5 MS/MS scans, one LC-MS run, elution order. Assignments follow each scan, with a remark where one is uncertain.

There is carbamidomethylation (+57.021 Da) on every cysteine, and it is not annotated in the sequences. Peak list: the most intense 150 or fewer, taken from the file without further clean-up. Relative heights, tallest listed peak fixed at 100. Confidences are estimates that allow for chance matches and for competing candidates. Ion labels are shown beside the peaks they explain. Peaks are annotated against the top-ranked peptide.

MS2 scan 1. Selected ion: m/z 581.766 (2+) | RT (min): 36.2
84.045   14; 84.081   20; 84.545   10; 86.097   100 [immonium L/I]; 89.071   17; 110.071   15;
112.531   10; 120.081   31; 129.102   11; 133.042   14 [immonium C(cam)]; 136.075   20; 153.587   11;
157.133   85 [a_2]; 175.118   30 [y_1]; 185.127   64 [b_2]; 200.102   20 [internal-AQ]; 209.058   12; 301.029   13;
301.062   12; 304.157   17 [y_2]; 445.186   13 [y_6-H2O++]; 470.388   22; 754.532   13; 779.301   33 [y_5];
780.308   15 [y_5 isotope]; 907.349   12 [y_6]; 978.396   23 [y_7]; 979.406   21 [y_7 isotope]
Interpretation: ALAQWCEER - 99%
Explained intensity: 66% | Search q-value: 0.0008 | Precursor neutral mass: 1161.517 Da

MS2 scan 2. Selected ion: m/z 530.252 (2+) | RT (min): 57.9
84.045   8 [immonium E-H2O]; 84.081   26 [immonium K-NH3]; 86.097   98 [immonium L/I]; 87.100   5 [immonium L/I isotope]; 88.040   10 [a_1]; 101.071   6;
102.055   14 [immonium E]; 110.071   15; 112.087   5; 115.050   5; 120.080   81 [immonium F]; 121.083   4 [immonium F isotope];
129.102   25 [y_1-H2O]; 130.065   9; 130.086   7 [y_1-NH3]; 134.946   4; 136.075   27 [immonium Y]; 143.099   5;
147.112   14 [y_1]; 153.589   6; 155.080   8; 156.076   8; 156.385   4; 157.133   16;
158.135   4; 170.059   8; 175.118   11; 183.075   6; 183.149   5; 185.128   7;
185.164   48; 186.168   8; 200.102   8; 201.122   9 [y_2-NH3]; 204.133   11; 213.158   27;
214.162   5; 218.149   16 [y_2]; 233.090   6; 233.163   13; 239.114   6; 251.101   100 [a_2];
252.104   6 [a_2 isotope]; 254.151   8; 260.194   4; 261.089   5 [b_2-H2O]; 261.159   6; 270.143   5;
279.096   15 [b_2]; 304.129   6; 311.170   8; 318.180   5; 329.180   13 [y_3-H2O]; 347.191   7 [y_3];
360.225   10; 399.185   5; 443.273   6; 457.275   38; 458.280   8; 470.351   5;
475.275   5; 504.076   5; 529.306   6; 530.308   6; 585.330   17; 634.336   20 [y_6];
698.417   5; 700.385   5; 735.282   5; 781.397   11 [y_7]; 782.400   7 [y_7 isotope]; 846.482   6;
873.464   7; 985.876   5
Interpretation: DYFSSLEAK - 99%
Explained intensity: 54% | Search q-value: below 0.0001 | Precursor neutral mass: 1058.489 Da
Probable second peptide in the scan: LVFLGAPGVGK (2+, m/z 529.32): y_2 = 204.133; b_2 = 213.158; b_3 = 360.225; y_5 = 457.275; y_7 = 585.330; b_7 = 698.417

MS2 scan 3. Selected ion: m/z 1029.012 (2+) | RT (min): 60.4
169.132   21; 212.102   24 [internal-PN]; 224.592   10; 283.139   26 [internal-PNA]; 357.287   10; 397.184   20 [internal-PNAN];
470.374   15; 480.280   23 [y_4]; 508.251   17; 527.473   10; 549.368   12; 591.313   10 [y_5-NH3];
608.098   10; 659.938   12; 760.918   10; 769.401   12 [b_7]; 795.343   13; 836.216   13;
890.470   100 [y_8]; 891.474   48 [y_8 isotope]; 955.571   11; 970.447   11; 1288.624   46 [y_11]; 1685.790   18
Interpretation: LMKPNANPWDPNAQGYLK - 60%
Precursor neutral mass: 2056.009 Da

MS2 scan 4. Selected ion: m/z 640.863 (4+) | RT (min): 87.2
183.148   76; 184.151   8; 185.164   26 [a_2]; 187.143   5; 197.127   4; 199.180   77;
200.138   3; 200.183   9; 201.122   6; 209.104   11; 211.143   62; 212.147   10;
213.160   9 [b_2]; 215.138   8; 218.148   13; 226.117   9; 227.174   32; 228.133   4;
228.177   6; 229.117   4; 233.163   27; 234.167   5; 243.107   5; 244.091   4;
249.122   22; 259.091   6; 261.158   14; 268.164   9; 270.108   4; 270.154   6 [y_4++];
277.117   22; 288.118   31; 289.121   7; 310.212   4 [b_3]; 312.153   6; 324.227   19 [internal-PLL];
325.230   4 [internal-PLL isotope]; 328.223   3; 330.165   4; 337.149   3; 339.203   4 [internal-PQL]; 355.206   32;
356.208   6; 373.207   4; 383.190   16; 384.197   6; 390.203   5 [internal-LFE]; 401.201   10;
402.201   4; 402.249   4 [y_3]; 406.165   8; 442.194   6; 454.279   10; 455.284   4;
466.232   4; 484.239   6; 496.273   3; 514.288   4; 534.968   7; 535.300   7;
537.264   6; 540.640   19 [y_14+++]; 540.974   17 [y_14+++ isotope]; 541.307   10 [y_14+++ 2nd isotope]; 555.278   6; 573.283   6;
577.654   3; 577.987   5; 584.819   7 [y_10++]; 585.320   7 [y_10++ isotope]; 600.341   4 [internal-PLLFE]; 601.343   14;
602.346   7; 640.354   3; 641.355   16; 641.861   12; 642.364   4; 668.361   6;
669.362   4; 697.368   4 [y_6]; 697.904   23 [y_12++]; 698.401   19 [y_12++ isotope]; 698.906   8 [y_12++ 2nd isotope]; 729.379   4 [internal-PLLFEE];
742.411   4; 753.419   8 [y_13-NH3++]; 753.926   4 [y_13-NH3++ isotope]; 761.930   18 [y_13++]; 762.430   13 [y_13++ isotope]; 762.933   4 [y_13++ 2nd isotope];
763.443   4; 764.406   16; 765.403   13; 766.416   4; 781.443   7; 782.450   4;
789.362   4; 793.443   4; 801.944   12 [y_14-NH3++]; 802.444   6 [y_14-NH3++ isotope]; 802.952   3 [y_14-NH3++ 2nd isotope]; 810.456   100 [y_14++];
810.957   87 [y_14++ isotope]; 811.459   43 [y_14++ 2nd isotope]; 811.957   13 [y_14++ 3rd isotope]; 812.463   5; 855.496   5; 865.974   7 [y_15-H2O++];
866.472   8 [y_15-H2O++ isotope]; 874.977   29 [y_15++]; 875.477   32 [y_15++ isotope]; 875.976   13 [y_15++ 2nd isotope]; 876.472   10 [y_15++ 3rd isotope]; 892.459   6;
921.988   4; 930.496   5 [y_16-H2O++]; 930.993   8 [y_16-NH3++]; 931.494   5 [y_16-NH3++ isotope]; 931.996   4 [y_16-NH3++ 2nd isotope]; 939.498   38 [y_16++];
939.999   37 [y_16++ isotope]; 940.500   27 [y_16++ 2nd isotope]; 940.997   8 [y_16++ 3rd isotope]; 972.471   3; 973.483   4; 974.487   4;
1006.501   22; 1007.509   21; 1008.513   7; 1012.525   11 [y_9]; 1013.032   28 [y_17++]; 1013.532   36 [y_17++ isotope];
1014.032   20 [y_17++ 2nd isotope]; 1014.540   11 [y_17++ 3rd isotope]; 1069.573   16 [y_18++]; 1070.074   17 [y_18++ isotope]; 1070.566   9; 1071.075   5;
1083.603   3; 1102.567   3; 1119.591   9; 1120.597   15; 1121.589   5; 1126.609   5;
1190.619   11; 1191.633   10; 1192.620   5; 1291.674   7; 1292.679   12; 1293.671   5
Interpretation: LVPLLFEEPQLIRPAFGTHNLR - 99%
Explained intensity: 47% | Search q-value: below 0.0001 | Precursor neutral mass: 2559.423 Da
Probable second peptide in the scan: ILTADLTAINQYFVHAK (3+, m/z 640.02): y_2 = 218.148; b_2 = 227.174; b_3 = 328.223; y_3 = 355.206; y_4 = 454.279; b_5 = 514.288; y_5 = 601.343; y_6 = 764.406; y_7 = 892.459; y_8 = 1006.501; y_9 = 1119.591; y_10 = 1190.619; y_11 = 1291.674

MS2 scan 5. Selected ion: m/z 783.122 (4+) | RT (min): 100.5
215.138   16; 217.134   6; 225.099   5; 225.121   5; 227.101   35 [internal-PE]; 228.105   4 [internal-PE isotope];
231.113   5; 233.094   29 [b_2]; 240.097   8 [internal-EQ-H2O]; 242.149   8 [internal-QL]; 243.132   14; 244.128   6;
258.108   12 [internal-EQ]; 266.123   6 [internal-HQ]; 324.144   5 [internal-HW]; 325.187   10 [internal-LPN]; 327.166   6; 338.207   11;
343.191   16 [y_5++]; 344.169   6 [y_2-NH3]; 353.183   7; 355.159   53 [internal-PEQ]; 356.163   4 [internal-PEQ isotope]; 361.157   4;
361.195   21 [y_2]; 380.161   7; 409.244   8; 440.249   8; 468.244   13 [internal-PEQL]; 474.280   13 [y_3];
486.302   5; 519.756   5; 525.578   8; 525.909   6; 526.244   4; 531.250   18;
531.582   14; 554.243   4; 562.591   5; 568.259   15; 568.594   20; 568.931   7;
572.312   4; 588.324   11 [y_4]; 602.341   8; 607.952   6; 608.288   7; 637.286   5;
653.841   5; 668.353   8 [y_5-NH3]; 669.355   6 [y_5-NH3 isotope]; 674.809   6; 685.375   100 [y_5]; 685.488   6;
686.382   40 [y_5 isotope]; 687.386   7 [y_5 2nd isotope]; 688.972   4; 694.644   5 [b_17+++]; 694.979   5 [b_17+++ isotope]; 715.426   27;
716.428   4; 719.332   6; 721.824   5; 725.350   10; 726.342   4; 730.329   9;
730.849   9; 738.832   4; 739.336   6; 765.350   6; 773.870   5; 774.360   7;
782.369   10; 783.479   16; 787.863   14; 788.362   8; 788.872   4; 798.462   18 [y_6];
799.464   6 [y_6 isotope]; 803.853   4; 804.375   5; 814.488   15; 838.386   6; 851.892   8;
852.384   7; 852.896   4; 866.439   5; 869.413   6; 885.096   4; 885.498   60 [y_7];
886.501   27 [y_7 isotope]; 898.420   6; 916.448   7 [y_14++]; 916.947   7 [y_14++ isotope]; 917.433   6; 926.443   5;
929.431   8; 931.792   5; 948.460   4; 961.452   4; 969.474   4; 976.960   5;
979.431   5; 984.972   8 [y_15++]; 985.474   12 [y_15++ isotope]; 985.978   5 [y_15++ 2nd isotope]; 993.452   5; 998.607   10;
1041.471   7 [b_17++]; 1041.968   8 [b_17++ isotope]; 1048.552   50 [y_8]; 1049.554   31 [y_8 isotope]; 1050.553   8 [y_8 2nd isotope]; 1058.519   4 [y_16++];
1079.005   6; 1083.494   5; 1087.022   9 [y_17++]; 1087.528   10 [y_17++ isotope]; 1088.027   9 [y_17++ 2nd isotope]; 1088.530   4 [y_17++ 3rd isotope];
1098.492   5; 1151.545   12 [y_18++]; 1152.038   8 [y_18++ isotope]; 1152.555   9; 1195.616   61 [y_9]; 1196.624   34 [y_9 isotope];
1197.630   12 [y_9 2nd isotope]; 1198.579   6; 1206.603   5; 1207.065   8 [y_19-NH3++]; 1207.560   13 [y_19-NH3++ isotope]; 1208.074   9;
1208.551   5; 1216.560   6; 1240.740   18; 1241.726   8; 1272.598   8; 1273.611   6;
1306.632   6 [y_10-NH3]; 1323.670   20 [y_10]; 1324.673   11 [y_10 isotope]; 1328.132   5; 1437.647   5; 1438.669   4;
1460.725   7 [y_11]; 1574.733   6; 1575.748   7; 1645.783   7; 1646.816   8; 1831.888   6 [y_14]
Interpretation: MTPEQLQEGFHWANHQFYSLPNIWR - 99%
Explained intensity: 57% | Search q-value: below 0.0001 | Precursor neutral mass: 3128.459 Da

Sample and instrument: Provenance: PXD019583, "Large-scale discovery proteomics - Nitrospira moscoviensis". Sample species: Nitrospira moscoviensis. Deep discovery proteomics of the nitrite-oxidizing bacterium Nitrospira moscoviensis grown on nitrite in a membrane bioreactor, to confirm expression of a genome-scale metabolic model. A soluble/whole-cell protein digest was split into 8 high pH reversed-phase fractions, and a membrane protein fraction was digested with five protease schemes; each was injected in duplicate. Experimental condition: run type: fraction series; strain: M-1; genome: NZ_CP011801.1; material: cells; medium: NOB mineral salts medium with nitrite; setting: membrane bioreactor, steady state; extract: soluble protein fraction, high pH reversed-phase fractionated; fraction: high pH fraction 8. enzyme=trypsin. Instrument | Q Exactive.